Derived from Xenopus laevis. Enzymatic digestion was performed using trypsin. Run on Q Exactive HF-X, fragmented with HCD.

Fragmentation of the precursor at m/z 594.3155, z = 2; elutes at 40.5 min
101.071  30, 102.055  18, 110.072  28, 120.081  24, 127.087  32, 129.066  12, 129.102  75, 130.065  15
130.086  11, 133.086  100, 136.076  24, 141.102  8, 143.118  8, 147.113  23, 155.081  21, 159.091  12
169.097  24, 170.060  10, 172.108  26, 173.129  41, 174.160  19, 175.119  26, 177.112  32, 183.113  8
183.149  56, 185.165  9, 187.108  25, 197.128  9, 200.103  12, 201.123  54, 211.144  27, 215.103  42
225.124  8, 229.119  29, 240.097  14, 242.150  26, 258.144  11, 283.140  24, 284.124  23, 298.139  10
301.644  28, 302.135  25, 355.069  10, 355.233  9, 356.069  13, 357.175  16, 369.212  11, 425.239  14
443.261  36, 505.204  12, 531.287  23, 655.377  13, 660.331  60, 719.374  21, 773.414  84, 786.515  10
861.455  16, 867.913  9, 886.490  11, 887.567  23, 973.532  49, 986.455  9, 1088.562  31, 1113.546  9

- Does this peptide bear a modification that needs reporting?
  No.

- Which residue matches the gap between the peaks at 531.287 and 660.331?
  The two peaks differ by 129.044; this matches glutamate (E), residue mass 129.043.

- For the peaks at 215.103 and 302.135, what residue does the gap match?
  Delta = 87.032; match: serine (S) (residue mass 87.032).

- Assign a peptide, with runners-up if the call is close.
  VDSLLENLER
Chance of being right: 99%

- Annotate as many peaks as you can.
  102.055 imm. E
175.119 y1
187.108 a2
215.103 b2
284.124 b3-H2O
302.135 b3
531.287 y4
660.331 y5
773.414 y6
886.490 y7
973.532 y8
1088.562 y9
Likely also present: VEQAPIVDIM[Oxidation]FHDFRDPAQK, 4+, precursor 593.80. Ions: y1 147.113, b2 229.119, b3 357.175, y4 443.261, y7 861.455, y9 1113.546